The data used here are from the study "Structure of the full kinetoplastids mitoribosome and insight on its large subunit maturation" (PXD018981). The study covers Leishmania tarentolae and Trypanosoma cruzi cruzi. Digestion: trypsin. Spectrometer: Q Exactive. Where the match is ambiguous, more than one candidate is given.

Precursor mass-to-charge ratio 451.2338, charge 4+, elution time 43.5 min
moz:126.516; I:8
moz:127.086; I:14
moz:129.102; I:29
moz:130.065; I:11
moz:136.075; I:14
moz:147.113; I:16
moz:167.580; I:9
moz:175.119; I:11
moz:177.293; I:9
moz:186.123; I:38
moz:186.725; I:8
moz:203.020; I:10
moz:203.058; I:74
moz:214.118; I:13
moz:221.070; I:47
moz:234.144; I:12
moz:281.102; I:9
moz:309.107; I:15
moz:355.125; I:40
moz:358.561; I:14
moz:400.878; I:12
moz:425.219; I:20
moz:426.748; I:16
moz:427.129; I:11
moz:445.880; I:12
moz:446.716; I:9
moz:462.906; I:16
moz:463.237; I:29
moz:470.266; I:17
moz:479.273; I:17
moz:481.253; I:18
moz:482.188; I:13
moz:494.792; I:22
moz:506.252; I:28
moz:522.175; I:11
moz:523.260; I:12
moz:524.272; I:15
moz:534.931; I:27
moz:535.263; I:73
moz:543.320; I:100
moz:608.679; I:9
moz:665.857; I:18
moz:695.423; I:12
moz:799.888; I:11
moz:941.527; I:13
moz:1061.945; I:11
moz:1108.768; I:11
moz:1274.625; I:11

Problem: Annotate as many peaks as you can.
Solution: [(147.113, "y1 +K"), (234.144, "y2 +S"), (470.266, "y4 +VH"), (695.423, "y6 +PK"), (494.792, "y8++ +HR"), (543.320, "y9++ +P"), (665.857, "y11++ +NM"), (214.118, "b2 +NV"), (129.102, "y1-H2O"), (186.123, "a2")]

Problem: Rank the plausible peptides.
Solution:
  NVEENMPHRPKVHSK [very strong]

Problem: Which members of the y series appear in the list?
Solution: y1, y2, y4, y6, y8, y9 and y11.

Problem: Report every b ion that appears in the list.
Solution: b2.